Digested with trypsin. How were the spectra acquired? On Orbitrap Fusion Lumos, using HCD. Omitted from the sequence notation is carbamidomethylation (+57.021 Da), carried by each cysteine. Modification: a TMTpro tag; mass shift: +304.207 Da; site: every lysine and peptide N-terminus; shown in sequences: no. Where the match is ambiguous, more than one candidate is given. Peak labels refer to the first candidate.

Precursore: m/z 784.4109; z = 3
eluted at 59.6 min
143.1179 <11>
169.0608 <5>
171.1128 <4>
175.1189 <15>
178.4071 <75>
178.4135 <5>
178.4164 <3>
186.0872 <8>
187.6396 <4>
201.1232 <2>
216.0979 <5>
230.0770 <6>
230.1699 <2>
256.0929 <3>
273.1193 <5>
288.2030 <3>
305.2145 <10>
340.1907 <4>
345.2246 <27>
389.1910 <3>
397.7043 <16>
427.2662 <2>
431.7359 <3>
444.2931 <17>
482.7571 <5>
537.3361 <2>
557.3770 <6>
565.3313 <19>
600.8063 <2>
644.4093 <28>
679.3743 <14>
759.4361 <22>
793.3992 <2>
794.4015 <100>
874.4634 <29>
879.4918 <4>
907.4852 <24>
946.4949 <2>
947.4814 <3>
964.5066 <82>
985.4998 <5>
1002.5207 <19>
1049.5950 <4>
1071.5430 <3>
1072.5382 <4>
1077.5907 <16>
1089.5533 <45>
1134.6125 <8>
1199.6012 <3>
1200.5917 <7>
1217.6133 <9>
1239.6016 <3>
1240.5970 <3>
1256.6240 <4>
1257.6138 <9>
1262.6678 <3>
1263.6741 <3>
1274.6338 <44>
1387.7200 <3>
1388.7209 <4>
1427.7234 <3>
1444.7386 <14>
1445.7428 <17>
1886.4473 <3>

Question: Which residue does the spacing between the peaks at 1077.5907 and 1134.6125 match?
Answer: A gap of 57.0218 fits glycine (G), residue mass 57.0215.

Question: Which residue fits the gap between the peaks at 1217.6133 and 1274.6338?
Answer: gap=57.0205; residue=glycine (G); residue mass=57.0215

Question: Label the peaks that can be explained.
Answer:
  175.1189 y_1
  288.2030 y_2
  345.2246 y_3
  444.2931 y_4
  557.3770 y_5
  644.4093 y_6
  759.4361 y_7
  874.4634 y_8
  1002.5207 y_9
  1089.5533 y_10
  1217.6133 y_11
  1274.6338 y_12
  1387.7200 y_13
  1444.7386 y_14
  565.3313 b_2
  679.3743 b_3
  794.4015 b_4
  907.4852 b_5
  964.5066 b_6
  1077.5907 b_7
  1134.6125 b_8
  1262.6678 b_9
  427.2662 y_4-NH3
  985.4998 y_9-NH3
  1071.5430 y_10-H2O
  1199.6012 y_11-H2O
  1200.5917 y_11-NH3
  1256.6240 y_12-H2O
  1257.6138 y_12-NH3
  1427.7234 y_14-NH3
  946.4949 b_6-H2O
  947.4814 b_6-NH3
  537.3361 a_2
  879.4918 a_5
  1049.5950 a_7
  143.1179 int. IG-CO
  171.1128 int. IG
  186.0872 int. GQ
  201.1232 int. SI
  216.0979 int. QS
  230.0770 int. ND
  273.1193 int. GQS
  305.2145 cleaved tag
  1072.5382 y_10-H2O 13C
  1263.6741 b_9 13C
  1388.7209 y_13 13C
  1445.7428 y_14 13C

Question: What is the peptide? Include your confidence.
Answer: PYNDIGIGQSQDDSIVGLR (99%)

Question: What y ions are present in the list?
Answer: y1, y2, y3, y4, y5, y6, y7, y8, y9, y10, y11, y12, y13 and y14.

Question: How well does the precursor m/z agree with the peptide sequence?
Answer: The theoretical value, m/z 784.4103, yields a relative error of +0.8 ppm.

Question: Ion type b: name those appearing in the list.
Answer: b2, b3, b4, b5, b6, b7, b8 and b9.

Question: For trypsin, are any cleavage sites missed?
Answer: Missed sites: 0.